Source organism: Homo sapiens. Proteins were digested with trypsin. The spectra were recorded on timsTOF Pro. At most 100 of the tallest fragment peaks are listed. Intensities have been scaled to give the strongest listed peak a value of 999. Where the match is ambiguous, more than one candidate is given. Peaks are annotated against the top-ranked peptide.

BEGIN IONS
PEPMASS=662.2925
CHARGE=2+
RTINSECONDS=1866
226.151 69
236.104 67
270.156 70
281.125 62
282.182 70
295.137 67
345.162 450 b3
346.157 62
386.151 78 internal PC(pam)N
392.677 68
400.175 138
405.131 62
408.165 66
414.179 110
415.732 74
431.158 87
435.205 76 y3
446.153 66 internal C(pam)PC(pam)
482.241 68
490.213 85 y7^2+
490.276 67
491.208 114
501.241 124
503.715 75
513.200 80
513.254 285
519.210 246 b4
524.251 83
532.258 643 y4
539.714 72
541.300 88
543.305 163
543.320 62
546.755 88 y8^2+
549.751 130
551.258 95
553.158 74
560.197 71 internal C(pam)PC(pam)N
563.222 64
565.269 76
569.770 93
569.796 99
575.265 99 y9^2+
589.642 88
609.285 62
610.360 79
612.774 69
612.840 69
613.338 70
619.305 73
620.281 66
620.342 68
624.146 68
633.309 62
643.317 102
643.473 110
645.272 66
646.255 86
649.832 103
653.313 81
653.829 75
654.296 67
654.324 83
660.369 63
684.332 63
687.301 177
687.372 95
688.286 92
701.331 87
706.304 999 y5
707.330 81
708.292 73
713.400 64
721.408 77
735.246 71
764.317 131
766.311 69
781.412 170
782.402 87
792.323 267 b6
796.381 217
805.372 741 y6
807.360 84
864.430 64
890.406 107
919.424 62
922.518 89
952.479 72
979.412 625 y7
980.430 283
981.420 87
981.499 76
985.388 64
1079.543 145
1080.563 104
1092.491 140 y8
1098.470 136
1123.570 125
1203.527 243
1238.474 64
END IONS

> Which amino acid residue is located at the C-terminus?
Residue: lysine (K).

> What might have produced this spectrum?
C(pam)GLC(pam)VC(pam)PC(pam)NK
Match probability: 99%

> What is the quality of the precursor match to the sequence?
Theory gives m/z 662.2875; the error is then +7.6 ppm.

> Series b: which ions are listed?
b3, b4 and b6.

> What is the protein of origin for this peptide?
Synaptosomal-associated protein 25 (SNAP25, P60880), residues 85 to 94.

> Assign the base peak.
m/z: 706.304 | Ion: y5 | Description: the last 5 residues (CPCNK), charge 1+